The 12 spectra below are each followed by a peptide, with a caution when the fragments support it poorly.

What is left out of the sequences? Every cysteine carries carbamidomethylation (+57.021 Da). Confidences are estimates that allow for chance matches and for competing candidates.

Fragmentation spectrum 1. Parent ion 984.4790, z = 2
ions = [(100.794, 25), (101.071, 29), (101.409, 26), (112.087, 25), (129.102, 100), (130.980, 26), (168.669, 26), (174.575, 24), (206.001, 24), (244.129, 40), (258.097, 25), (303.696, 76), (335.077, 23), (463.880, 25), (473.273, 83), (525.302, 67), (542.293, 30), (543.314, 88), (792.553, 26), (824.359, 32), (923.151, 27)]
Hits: no peptide assigned
Precursor neutral mass: 1966.943 Da

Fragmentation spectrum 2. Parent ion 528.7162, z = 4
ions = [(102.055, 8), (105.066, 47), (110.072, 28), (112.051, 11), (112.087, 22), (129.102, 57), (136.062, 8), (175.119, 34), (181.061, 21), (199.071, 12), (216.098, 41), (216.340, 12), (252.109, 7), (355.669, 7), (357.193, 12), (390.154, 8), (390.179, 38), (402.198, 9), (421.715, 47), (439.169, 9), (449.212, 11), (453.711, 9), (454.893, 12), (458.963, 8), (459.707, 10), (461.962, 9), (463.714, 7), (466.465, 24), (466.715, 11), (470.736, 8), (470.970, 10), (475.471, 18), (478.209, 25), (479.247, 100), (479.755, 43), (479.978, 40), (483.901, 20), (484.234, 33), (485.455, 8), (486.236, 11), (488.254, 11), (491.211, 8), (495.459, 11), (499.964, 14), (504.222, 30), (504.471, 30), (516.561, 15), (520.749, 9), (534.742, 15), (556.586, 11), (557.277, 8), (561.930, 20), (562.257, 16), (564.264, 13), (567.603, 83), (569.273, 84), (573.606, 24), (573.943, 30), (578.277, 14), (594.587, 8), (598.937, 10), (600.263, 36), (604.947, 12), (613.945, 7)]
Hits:
1. SQNHSRS[+79.9663]PS[+79.9663]EERGHSTR, probability 0.70
2. SQNHS[+79.9663]RS[+79.9663]PSEERGHSTR, probability 0.15
3. SQNHS[+79.9663]RSPS[+79.9663]EERGHSTR, probability 0.05
These differ only in where the modification sits.
Protein: Nuclear speckle splicing regulatory protein 1 (NSRP1, Q9H0G5)
Precursor neutral mass: 2110.836 Da
Identified fragments, assuming the first: 175.119 y1, 557.277 y5, 357.193 y6 2+, 421.715 y7 2+, 486.236 y8 2+, 216.098 b2, 355.669 b6 2+, 439.169 b7 2+, 520.749 y9-H3PO4 2+, 569.273 y10-H3PO4 2+, 199.071 b2-NH3, 390.179 b7-H3PO4 2+, 504.222 precursor-H3PO4 4+, 102.055 imm(E), 110.072 imm(H), 112.087 imm(R-NH3), 504.471 precursor-H3PO4 4+ isotope

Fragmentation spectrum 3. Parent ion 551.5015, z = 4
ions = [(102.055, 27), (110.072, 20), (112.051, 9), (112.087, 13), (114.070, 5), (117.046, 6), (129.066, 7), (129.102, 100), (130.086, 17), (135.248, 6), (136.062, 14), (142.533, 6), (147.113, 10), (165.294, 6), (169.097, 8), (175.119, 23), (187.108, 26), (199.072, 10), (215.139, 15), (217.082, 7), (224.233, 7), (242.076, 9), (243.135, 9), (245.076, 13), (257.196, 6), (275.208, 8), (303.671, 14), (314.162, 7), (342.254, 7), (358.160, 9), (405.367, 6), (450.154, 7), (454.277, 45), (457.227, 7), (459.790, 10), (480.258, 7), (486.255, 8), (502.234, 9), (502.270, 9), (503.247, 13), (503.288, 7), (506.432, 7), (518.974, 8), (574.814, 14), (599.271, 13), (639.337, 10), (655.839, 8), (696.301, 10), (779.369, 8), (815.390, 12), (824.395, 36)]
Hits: not identified
Precursor neutral mass: 2201.977 Da

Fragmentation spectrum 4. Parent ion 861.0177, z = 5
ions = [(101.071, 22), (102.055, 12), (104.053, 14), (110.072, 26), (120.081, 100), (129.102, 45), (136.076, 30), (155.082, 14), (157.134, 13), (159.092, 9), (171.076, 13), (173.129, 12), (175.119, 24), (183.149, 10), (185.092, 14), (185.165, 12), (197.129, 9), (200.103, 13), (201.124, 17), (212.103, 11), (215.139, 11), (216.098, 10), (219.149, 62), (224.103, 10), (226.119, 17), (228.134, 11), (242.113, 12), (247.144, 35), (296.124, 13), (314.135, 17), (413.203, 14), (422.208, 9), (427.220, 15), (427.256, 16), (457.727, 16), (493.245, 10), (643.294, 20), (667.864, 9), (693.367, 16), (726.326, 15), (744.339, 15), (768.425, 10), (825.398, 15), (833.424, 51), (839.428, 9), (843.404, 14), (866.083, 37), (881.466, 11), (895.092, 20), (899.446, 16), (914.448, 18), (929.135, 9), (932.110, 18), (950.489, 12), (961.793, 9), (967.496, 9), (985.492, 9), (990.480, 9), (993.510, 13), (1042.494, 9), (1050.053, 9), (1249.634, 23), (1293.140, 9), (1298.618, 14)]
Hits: unassigned
Precursor neutral mass: 4300.052 Da

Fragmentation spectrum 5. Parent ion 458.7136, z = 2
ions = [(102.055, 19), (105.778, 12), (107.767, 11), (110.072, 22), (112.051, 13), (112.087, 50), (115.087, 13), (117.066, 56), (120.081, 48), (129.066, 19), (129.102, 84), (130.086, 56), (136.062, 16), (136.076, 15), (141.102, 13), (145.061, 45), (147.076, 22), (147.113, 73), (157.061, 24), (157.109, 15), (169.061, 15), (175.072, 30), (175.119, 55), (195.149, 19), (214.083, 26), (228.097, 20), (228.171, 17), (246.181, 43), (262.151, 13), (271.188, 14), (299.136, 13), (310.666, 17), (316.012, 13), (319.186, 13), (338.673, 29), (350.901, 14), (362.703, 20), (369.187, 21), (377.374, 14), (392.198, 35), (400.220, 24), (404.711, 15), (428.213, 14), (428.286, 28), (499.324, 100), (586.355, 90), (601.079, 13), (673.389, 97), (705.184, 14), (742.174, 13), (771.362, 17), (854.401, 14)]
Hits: no reliable match
Precursor neutral mass: 915.413 Da

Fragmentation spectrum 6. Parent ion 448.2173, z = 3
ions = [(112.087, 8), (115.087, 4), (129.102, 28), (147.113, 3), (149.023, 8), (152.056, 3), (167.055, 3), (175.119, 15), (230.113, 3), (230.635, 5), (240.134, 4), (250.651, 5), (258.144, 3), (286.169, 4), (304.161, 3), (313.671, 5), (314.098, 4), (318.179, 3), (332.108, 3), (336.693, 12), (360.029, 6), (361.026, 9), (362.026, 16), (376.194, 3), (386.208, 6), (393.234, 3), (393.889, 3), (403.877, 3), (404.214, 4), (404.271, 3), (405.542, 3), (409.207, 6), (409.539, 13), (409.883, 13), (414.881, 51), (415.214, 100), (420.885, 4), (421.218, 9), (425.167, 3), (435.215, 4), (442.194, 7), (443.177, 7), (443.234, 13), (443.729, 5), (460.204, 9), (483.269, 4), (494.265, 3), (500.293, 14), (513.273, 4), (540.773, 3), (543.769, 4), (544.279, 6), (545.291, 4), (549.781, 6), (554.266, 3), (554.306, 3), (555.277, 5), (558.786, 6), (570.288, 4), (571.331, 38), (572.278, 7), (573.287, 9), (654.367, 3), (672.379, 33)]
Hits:
1. KEDSLTAS[+79.9663]QRK, probability 0.99
Protein: Small EDRK-rich factor 1 (SERF1A, O75920)
Precursor neutral mass: 1341.630 Da
Identified fragments: 147.113 y1, 258.144 b2, 460.204 b4, 573.287 b5, 129.102 y1-H2O, 500.293 y4-H3PO4, 250.651 y4-H3PO4 2+, 571.331 y5-H3PO4, 286.169 y5-H3PO4 2+, 672.379 y6-H3PO4, 336.693 y6-H3PO4 2+, 393.234 y7-H3PO4 2+, 494.265 y9-H3PO4 2+, 558.786 y10-H3PO4 2+, 240.134 b2-H2O, 442.194 b4-H2O, 443.177 b4-NH3, 555.277 b5-H2O, 549.781 b10-H3PO4 2+, 545.291 a5, 314.098 int(EDS-H2O), 332.108 int(EDS), 112.087 imm(R-NH3)

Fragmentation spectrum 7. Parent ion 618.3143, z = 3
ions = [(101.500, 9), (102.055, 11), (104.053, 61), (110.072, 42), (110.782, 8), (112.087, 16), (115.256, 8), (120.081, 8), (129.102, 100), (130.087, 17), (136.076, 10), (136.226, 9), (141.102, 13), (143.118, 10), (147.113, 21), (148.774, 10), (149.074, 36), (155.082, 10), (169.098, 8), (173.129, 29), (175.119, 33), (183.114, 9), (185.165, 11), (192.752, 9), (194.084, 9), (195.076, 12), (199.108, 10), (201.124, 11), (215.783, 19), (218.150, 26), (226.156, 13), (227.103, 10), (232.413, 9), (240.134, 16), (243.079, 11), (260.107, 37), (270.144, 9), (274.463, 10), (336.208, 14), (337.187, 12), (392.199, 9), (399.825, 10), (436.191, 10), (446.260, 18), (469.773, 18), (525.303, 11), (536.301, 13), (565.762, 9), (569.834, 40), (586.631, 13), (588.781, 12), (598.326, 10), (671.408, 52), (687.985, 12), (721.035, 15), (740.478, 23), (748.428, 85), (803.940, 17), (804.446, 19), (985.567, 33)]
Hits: unassigned
Precursor neutral mass: 1851.921 Da

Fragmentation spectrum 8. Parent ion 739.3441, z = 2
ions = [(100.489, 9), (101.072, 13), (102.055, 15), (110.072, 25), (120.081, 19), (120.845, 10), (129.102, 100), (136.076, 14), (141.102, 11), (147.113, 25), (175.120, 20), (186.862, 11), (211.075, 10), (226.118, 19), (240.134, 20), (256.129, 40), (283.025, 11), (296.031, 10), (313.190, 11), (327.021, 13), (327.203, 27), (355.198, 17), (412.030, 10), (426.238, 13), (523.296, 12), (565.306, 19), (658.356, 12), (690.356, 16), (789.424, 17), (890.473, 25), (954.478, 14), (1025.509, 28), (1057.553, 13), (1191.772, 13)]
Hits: no reliable match
Precursor neutral mass: 1476.674 Da

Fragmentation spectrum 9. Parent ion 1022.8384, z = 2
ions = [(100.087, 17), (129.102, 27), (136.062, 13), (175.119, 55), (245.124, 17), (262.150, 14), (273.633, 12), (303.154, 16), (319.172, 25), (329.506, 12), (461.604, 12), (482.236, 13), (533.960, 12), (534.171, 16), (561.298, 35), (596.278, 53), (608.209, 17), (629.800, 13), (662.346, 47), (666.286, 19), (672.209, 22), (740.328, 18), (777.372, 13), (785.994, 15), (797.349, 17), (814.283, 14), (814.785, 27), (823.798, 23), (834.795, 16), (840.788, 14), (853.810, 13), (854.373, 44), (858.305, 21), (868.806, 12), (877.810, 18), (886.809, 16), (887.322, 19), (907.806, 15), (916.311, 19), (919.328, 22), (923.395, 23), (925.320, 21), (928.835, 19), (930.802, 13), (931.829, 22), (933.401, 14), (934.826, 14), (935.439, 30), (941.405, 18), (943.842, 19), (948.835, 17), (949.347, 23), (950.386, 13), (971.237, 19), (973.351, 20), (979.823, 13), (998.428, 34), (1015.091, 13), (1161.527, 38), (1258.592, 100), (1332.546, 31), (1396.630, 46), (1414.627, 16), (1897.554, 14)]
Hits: none found
Precursor neutral mass: 2043.662 Da

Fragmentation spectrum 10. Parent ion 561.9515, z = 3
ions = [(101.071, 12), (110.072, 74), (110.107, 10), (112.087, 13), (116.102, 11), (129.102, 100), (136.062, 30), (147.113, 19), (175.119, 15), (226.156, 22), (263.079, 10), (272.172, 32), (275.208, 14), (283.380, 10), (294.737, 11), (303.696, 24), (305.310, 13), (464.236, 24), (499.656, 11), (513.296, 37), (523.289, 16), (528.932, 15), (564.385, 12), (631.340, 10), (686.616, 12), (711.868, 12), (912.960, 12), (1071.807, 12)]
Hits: no peptide assigned
Precursor neutral mass: 1682.833 Da

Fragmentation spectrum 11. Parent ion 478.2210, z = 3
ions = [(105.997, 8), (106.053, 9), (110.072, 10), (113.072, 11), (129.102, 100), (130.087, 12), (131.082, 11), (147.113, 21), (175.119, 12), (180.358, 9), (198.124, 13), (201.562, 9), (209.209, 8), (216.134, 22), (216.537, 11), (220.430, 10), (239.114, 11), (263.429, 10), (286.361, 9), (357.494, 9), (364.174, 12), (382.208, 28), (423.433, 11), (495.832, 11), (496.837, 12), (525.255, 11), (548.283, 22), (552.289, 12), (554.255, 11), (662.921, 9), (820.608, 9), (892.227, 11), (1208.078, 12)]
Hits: unidentified
Precursor neutral mass: 1431.641 Da

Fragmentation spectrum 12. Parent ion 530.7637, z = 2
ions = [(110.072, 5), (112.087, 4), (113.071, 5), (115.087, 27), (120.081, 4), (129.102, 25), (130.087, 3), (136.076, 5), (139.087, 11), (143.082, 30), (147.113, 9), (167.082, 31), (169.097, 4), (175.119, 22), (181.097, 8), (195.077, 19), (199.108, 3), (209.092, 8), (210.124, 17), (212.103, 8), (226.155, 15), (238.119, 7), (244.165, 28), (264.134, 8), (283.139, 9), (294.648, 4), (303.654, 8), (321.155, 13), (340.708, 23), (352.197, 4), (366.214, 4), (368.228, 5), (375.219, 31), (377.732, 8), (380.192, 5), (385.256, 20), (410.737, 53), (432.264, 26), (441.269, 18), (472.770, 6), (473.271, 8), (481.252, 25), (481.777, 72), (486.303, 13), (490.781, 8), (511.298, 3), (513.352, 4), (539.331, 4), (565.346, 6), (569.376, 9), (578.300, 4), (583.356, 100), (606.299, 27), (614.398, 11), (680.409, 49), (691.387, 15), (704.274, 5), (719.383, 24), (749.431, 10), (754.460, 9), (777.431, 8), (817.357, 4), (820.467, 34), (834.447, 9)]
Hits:
1. AAAIS[+79.9663]PPTPR, probability 0.90
Precursor neutral mass: 1059.513 Da
Identified fragments: 175.119 y1, 143.082 b2, 749.431 y7-H3PO4, 375.219 y7-H3PO4 2+, 820.467 y8-H3PO4, 410.737 y8-H3PO4 2+, 691.387 b8-H3PO4, 115.087 a2, 481.777 precursor-H3PO4 2+, 112.087 imm(R-NH3)

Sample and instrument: Sample: Homo sapiens. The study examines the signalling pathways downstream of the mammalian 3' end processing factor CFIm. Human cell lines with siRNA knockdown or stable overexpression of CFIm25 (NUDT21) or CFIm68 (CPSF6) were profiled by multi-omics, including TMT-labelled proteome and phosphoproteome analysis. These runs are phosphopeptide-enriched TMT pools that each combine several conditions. Source instrument: Q Exactive HF.